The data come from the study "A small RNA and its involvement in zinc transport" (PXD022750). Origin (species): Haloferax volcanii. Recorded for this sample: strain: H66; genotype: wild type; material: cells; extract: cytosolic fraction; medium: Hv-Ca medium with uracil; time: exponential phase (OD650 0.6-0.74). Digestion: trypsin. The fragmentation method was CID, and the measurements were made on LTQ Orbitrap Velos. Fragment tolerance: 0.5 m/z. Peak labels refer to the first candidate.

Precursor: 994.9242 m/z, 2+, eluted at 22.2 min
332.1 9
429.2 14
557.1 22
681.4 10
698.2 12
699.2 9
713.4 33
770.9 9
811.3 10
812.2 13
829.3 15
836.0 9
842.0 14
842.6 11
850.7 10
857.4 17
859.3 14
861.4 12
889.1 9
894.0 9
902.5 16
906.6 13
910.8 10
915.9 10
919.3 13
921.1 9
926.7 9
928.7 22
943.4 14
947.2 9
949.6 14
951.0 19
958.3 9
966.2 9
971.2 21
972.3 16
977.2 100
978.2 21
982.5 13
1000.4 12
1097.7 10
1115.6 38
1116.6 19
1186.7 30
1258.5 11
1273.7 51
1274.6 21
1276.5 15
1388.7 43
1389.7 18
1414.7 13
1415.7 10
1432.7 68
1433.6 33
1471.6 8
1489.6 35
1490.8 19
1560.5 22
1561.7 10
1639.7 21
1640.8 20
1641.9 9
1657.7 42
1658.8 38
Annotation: 332.1 [y3] | 557.1 [y5] | 713.4 [y6] | 842.6 [y7] | 943.4 [y8] | 1000.4 [y9] | 1115.6 [y10] | 1186.7 [y11] | 1273.7 [y12] | 1388.7 [y13] | 1489.6 [y14] | 1560.5 [y15] | 902.5 [y18^2+] | 429.2 [b5] | 1276.5 [b14] | 1432.7 [b15] | 1657.7 [b17] | 982.5 [y9-H2O] | 698.2 [b8-H2O] | 857.4 [b10-NH3] | 1258.5 [b14-H2O] | 1414.7 [b15-H2O] | 1639.7 [b17-H2O] | 1116.6 [y10 13C] | 1274.6 [y12 13C] | 1389.7 [y13 13C] | 1415.7 [b15-H2O 13C] | 1433.6 [b15 13C] | 1490.8 [y14 13C] | 1561.7 [y15 13C] | 1640.8 [b17-H2O 13C] | 1658.8 [b17 13C]
Match: ANGADATDSADGTERPQPTD
ID confidence: 99%
Calculated mass: 1987.8355 Da
Explained intensity: 61%
Bond coverage: 13 of 19